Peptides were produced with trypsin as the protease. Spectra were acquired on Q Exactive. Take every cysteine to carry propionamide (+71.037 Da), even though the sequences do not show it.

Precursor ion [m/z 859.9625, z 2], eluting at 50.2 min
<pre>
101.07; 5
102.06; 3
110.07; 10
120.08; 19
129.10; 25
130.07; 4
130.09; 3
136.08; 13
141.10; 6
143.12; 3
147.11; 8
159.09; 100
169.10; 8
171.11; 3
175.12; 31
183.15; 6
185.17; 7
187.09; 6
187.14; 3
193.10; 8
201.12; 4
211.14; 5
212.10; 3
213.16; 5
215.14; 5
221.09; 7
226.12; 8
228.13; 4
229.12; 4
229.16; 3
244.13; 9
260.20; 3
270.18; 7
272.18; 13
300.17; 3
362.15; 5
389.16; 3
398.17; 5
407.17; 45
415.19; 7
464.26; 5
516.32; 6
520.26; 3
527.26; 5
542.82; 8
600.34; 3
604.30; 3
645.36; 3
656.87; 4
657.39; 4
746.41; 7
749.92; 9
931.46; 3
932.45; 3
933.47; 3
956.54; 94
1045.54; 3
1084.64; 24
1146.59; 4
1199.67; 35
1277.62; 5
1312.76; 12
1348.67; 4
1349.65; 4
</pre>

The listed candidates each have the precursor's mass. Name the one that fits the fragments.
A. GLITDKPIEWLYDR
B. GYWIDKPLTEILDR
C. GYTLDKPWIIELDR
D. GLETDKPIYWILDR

Choose B, GYWIDKPLTEILDR. b and y ion matches: 2 for A, 15 for B, 4 for C and 3 for D.

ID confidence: 0.99
Fragment ions: 175.12 is y1+ | 516.32 is y4+ | 645.36 is y5+ | 746.41 is y6+ | 956.54 is y8+ | 1084.64 is y9+ | 542.82 is y9++ | 1199.67 is y10+ | 600.34 is y10++ | 1312.76 is y11+ | 656.87 is y11++ | 749.92 is y12++ | 221.09 is b2+ | 407.17 is b3+ | 520.26 is b4+ | 389.16 is b3-H2O+ | 193.10 is a2+ | 183.15 is internal-PL-CO | 187.14 is internal-LT-CO | 201.12 is internal-ID-CO | 211.14 is internal-PL | 215.14 is internal-LT | 229.12 is internal-ID | 244.13 is internal-DK | 272.18 is internal-WI-CO | 300.17 is internal-WI | 102.06 is Imm-E | 136.08 is Imm-Y | 159.09 is Imm-W